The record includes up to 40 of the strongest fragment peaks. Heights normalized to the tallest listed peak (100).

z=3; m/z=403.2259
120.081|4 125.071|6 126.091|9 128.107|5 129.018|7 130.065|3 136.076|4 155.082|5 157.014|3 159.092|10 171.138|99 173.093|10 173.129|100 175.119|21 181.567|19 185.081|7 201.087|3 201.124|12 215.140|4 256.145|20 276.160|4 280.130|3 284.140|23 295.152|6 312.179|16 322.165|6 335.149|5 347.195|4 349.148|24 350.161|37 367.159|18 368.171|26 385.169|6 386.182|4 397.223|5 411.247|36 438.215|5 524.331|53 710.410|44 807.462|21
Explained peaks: 173.129 = a2 | 524.331 = y4 | 710.410 = y5 | 411.247 = y3 | 284.140 = internal PW | 807.462 = y6 | 175.119 = y1 | 256.145 = internal PW-CO | 312.179 = y2 | 201.124 = b2 | 173.093 = internal EA-CO | 159.092 = Imm-W | 295.152 = y2-NH3 | 397.223 = prec-H2O³⁺ | 347.195 = y5-NH3²⁺ | 201.087 = internal EA
Shortlist: {"SLEAPWIVHR": 0.99}
PTMs: none
Intensity explained: 55%
Bonds covered: 7 of 9
Source protein: Protein arginine N-methyltransferase HSL7 (HSL7, P38274)
Measured neutral mass: 1206.656 Da
Order not fixed by the main ion series: S1-L2, E3-A4

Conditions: The sample comes from Saccharomyces cerevisiae. The sample: material: cells; medium: medium lacking leucine and uracil. Proteins were cut into peptides with trypsin. Mass spectrometer Orbitrap Eclipse, fragmentation HCD.